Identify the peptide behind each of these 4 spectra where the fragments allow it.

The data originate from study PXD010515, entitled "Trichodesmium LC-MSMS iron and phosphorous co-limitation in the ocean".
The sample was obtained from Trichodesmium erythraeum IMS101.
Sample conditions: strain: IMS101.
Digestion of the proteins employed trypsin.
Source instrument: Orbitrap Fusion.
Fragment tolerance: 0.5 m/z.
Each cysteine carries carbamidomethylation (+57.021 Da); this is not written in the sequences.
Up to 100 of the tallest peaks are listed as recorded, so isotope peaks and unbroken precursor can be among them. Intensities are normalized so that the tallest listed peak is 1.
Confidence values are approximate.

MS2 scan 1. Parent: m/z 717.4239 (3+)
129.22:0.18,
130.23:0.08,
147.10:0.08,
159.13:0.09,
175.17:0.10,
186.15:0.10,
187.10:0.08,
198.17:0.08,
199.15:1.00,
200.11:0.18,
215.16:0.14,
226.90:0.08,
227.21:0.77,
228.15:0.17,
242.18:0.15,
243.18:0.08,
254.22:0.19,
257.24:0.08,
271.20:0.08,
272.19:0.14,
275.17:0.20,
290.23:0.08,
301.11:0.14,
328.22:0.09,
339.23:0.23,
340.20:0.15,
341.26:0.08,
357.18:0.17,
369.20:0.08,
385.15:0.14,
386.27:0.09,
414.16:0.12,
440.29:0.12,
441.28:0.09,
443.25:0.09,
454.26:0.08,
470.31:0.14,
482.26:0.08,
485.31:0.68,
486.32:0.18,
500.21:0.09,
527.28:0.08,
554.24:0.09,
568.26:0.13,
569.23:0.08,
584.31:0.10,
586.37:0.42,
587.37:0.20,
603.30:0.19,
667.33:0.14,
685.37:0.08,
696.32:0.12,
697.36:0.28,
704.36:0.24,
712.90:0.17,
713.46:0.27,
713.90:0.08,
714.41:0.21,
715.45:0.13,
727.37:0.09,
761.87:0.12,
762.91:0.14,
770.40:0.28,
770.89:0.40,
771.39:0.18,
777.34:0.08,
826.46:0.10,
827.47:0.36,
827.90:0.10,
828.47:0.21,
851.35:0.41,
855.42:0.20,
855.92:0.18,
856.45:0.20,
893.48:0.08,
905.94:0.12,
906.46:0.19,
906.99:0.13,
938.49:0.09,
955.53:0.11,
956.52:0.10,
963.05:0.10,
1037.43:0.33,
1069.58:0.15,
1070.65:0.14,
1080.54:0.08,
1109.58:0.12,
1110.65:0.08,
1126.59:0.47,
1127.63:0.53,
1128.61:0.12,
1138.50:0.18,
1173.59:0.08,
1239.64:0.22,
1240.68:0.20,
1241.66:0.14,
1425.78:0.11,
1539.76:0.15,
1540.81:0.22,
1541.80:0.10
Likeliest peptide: ILLTGINGQLGN(deam)QLQTPLKK (low, 55%) / ILLTGINGQLGNQ(deam)LQTPLKK (very low, 20%) / ILLTGIN(deam)GQLGNQLQTPLKK (very low, 15%)
These differ only in where the modification sits.
Assignments (best match):
199.15: a2
227.21: b2
485.31: y4
1127.63: y10
586.37: y5
770.89: y14(2+)
827.47: y7
713.46: y13(2+)
714.41: y6
587.37: y5 M+1
275.17: y2
855.42: y16(2+)
906.46: y17(2+)
486.32: y4 M+1
1539.76: y14
715.45: y6 M+1
1128.61: y10 M+1
1425.78: y13
955.53: y8
938.49: b18(2+) or y8-NH3
685.37: y12(2+)
147.10: y1
893.48: b9-NH3
1080.54: b11

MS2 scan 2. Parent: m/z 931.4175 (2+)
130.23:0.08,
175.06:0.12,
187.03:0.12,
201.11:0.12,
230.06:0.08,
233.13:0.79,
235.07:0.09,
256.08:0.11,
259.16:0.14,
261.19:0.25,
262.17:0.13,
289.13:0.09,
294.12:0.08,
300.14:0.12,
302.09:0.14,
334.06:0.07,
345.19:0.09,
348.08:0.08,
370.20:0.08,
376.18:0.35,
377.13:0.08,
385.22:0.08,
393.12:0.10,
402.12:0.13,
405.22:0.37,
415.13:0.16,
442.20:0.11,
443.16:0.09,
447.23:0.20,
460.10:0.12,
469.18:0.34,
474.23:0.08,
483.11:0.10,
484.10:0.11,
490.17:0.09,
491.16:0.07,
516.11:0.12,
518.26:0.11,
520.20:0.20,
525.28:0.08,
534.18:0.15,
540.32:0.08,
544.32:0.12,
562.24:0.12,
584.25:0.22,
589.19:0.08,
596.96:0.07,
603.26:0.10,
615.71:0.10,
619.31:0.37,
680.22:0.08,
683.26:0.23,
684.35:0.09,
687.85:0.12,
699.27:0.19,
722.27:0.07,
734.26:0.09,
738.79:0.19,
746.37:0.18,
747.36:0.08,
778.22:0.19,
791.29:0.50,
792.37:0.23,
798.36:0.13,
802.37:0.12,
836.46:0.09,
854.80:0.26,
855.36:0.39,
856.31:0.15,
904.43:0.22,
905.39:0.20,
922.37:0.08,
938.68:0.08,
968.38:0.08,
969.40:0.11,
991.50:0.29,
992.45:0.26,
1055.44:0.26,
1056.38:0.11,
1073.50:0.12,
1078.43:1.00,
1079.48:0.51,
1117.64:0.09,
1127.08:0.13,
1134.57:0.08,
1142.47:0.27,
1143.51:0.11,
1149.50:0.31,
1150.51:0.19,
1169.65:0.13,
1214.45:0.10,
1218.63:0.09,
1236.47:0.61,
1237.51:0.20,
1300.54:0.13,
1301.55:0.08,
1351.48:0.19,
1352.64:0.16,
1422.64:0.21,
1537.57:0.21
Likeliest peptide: FLDADSASSLGDVDFM(ox)R (high, 99%)
Mods: oxidation on M16
Chemical formula: C79H120N20O30S
Error: +0.2 ppm
Bond coverage: 13 of 16
Cleavage: one end was not made by the enzyme
Assignments:
233.13: a2
855.36: y7
376.18: b3
469.18: y3
1142.47: y10
1055.44: y9
261.19: b2
683.26: y5
584.25: y4
447.23: b4
856.31: y7 M+1
534.18: a5
1300.54: y12
798.36: y6
175.06: y1
562.24: b5
1056.38: y9 M+1
1143.51: y10 M+1
684.35: y5 M+1
968.38: y8
377.13: b3 M+1
1301.55: y12 M+1
922.37: prec-H2O(2+)
348.08: a3

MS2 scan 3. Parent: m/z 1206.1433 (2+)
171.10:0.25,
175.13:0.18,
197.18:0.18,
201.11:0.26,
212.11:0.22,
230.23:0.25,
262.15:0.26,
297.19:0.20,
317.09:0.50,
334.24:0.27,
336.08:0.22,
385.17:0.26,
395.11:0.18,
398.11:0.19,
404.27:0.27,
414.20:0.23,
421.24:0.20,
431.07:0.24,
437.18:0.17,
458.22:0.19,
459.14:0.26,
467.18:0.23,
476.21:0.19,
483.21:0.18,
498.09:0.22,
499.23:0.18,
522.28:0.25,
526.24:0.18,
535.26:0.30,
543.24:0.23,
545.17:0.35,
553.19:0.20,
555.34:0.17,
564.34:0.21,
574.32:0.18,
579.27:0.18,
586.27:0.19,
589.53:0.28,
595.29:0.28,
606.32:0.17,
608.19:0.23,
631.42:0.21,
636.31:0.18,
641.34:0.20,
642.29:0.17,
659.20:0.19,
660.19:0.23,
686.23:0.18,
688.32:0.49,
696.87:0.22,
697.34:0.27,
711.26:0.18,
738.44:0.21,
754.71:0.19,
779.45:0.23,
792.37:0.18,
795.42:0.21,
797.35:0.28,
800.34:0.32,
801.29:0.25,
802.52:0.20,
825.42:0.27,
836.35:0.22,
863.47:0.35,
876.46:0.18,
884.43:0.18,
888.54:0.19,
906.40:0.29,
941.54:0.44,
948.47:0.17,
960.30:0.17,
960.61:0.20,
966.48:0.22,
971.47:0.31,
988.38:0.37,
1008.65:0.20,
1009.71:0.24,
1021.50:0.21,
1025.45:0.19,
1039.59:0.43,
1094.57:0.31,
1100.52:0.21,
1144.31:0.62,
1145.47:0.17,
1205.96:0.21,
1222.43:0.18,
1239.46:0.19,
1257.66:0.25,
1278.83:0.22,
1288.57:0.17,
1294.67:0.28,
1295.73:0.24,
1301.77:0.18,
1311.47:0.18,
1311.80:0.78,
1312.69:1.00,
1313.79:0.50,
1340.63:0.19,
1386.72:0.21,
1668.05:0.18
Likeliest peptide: SIDN(deam)NIGGQTVPLNSVLGNISGIK (medium, 65%) / SIDNN(deam)IGGQTVPLNSVLGNISGIK (very low, 5%)
These differ only in where the modification sits.
Assignments (best match):
1311.80: y13
317.09: y3
688.32: y7
545.17: b5
1294.67: y13-NH3
404.27: y4
697.34: b7-H2O
201.11: b2
1295.73: y13-NH3 M+1
431.07: b4
414.20: b4-NH3
1100.52: b11
631.42: y6
641.34: b6-NH3

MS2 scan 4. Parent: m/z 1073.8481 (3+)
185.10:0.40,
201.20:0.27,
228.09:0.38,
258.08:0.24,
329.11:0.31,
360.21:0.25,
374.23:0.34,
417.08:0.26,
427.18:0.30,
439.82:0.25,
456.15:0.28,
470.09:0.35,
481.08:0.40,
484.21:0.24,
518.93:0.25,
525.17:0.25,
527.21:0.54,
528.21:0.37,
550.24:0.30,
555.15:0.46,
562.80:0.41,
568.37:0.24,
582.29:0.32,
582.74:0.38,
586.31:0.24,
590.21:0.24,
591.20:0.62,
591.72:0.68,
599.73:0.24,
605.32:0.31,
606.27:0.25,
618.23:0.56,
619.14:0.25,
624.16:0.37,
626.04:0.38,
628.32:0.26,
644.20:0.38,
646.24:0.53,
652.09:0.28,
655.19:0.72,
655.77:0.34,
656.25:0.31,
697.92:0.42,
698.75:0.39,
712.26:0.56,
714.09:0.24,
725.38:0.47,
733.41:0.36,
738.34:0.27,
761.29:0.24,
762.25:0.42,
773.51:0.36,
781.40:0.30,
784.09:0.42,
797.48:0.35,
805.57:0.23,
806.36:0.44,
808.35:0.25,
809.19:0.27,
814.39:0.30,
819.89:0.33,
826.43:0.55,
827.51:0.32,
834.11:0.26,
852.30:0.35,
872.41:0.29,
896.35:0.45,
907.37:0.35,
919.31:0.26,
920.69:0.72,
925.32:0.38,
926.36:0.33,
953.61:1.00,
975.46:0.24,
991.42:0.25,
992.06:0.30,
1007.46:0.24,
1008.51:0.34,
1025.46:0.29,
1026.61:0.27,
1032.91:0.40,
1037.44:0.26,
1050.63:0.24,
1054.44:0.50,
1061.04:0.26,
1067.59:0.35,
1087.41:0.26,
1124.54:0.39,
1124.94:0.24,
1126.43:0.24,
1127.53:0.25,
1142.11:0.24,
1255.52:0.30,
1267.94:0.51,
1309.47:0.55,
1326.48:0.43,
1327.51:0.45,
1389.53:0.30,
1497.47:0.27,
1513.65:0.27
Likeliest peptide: NN(deam)GTHTVTVQAGAGLVADSVAETEYEETINK (medium, 70%) / N(deam)NGTHTVTVQAGAGLVADSVAETEYEETINK (very low, 25%)
These differ only in where the modification sits.
Assignments (best match):
655.19: b14(2+)
591.20: b12(2+)
712.26: b15(2+)
1309.47: b14
826.43: b8
527.21: b10(2+)
725.38: b7
896.35: y7
1326.48: y11
562.80: b11(2+)
1124.54: b11
626.04: b6
925.32: b9
733.41: y6
374.23: y3
827.51: b8 M+1
1255.52: y10
814.39: y14(2+)
1025.46: y8
809.19: b8-NH3
628.32: y10(2+)
525.17: b5
808.35: b8-H2O
761.29: b16(2+)
975.46: y18-H2O(2+)
1126.43: y9
586.31: y5-H2O
1007.46: y8-H2O